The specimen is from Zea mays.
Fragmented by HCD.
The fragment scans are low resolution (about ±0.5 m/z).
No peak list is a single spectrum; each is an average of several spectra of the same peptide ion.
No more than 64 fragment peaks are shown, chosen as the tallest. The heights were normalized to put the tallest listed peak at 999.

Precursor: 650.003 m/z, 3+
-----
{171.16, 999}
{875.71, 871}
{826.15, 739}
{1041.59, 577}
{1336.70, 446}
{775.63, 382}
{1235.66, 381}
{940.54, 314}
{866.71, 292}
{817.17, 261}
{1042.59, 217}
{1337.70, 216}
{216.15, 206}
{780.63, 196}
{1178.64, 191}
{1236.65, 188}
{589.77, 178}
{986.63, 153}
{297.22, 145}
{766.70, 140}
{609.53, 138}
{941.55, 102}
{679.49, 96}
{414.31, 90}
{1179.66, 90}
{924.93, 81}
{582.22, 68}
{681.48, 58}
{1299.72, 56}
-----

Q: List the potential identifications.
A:
1) VVVTNVTGHTC[Carbamidomethyl]TIDIYR [almost certain]

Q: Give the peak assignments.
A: 171.16: a2; 589.77: y9++; 609.53: y10-H2O++; 679.49: y5; 766.70: y13-H2O++; 775.63: y13++; 780.63: y6; 817.17: y14-H2O++; 826.15: y14++; 866.71: y15-H2O++; 875.71: y15++; 924.93: y16++; 940.54: y7; 941.55: y7 iso1; 1041.59: y8; 1042.59: y8 iso1; 1178.64: y9; 1179.66: y9 iso1; 1235.66: y10; 1236.65: y10 iso1; 1336.70: y11; 1337.70: y11 iso1

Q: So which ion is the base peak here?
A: m/z 171.16 represents a2, namely the first 2 residues (VV), charge 1+, minus CO.